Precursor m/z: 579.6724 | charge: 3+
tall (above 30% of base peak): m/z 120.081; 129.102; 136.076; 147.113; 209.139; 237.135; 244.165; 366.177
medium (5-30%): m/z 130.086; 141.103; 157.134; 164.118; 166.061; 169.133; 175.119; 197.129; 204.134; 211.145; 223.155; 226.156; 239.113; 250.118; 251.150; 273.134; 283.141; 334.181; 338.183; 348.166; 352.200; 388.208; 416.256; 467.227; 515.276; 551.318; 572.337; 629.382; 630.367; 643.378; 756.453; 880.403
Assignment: HVTKPVVGYIAGVTAPK
Certainty: confident
Modifications: none
Calculated mass: 1735.9985 Da
Mass error: -1.8 ppm
Explained intensity: 54%
Bond coverage: 8 of 16
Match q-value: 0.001
Organism: Proteus mirabilis
Precursor neutral mass: 1735.995 Da
Termini: one end was not made by the enzyme
Order taken from the database: H1-V2, K4-Y9, G12-V13, T14-A15
Peak assignments: {"147.113": "y1", "244.165": "y2", "416.256": "y4", "572.337": "y6", "643.378": "y7", "756.453": "y8", "237.135": "b2", "338.183": "b3", "129.102": "y1-H2O", "130.086": "y1-NH3", "226.156": "y2-H2O", "209.139": "a2", "169.133": "internal PV-CO", "197.129": "internal PV", "136.076": "imm Y"}

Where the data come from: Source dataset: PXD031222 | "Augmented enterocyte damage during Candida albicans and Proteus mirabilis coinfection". Species in the dataset: Candida albicans and Proteus mirabilis HI4320. Enzyme used for proteolysis: trypsin. Analysis was carried out on Q Exactive HF.